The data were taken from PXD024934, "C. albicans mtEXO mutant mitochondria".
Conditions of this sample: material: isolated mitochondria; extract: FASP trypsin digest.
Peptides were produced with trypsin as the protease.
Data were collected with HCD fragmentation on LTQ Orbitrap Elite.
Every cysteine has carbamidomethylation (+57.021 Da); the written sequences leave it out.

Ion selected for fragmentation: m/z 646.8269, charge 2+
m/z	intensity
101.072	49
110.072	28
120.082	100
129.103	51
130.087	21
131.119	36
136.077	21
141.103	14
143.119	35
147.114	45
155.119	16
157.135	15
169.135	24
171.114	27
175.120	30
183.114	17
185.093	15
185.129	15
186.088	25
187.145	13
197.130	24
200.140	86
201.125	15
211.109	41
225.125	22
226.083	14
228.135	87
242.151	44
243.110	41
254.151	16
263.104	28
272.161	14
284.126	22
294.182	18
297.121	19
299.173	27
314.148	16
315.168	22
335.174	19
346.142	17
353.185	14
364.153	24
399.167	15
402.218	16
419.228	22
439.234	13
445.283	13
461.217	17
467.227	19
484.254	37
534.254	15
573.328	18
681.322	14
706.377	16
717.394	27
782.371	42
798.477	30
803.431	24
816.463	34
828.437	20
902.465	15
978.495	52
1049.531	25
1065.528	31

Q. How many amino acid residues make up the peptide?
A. The peptide is 12 residues long.

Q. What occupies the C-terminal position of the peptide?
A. K = lysine.

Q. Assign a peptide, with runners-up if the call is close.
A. NLSPVTFDQGSK, very likely, 90%

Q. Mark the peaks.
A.
120.082,immonium F
228.135,b2
200.140,a2
978.495,y9
129.103,y1-H2O
101.072,immonium Q
147.114,y1
782.371,y7
211.109,b2-NH3
1065.528,y10
364.153,internal TFD
419.228,y4
315.168,b3
130.087,y1-NH3
346.142,internal TFD-H2O
534.254,y5
681.322,y6

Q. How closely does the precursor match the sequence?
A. The error is -1.2 ppm, given a calculated m/z of 646.8277.

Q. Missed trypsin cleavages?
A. No missed sites.

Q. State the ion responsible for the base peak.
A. The peak at m/z 120.082 is assigned to immonium F, which represents the immonium ion of phenylalanine.